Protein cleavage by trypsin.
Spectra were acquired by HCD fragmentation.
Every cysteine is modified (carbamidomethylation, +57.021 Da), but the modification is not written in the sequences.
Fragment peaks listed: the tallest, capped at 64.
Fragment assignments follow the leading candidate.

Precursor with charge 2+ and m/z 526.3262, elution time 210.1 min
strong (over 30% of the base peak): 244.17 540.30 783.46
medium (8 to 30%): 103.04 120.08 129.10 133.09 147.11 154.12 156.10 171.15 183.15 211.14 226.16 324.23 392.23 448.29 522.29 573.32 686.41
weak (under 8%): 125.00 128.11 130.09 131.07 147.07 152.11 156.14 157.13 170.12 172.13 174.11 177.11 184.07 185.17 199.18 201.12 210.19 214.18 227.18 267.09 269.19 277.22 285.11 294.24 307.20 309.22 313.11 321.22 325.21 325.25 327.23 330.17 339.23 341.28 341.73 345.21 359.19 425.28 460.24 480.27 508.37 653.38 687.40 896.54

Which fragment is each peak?
244.17 = y2; 783.46 = y7; 540.30 = PLLTD internal; 573.32 = y5; 129.10 = y1-18; 147.11 = y1; 392.23 = y7^2; 324.23 = IPL internal; 226.16 = y2-18; 156.10 = b1; 686.41 = y6; 128.11 = a1; 130.09 = y1-17; 269.19 = b2; 460.24 = y4; 425.28 = PLLT internal; 330.17 = LTD internal; 359.19 = y3; 896.54 = y8

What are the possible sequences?
[+42.0106]-IIPLLTDPK - 99%